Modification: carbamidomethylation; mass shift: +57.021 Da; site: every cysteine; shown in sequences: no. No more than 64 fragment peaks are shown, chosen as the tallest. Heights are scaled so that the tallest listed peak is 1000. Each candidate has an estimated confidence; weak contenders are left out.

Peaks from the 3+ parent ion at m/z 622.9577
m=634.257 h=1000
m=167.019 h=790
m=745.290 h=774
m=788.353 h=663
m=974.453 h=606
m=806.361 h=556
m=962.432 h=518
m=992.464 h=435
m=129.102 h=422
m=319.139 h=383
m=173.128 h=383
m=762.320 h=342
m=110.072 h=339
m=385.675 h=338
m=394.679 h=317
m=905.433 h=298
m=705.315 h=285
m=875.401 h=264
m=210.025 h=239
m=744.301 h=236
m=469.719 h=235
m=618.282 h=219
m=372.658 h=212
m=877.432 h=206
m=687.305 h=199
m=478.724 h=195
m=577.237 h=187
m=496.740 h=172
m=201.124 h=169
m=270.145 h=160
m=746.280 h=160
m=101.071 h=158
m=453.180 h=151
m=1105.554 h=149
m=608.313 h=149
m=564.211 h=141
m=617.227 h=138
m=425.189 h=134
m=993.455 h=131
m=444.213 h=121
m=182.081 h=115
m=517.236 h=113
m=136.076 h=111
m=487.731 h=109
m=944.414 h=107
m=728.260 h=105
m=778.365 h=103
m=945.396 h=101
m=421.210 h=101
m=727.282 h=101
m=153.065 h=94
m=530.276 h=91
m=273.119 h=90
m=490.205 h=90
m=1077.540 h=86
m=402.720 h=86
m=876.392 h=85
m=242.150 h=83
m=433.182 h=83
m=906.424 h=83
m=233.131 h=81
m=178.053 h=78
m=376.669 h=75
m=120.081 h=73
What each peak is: [(101.071, "imm Q"), (110.072, "imm H"), (136.076, "imm Y"), (173.128, "TV-CO internal"), (182.081, "y1+"), (201.124, "TV internal"), (242.150, "IQ internal"), (273.119, "QGS internal"), (319.139, "y2+"), (372.658, "y7-H2O++"), (394.679, "b8-H2O++"), (433.182, "y3+"), (444.213, "b9-H2O++"), (487.731, "b10-H2O++"), (490.205, "y4+"), (496.740, "b10++"), (517.236, "b5+"), (577.237, "y5+"), (617.227, "y6-NH3+"), (618.282, "b6+"), (634.257, "y6+"), (687.305, "b7-H2O+"), (705.315, "b7+"), (744.301, "y7-H2O+"), (745.290, "y7-NH3+"), (762.320, "y7+"), (778.365, "a8+"), (788.353, "b8-H2O+"), (806.361, "b8+"), (875.401, "y8+"), (877.432, "a9+"), (905.433, "b9+"), (944.414, "y9-H2O+"), (945.396, "y9-NH3+"), (962.432, "y9+"), (974.453, "b10-H2O+"), (992.464, "b10+"), (1105.554, "b11+")]
Leading candidate: SRDASTSTVSIQGSGNHY (confidence 0.99)
Modifications: none
Formula: C75H119N25O31
Theoretical neutral mass: 1865.8504 Da
Precursor error: +0.5 ppm
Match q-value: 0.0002
Order not fixed by the main ion series: S1-S5

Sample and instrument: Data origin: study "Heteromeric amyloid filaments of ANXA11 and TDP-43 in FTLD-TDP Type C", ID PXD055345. Biological source: Homo sapiens. Recorded for this sample: material: prefrontal cortex, sarkosyl-insoluble filament extract; clinical group: FTLD-TDP type C; extract: sarkosyl-insoluble, chymotrypsin digest; fraction: 2. Enzyme used for proteolysis: chymotrypsin. MS2 spectra: HCD, acquired on Q Exactive Plus.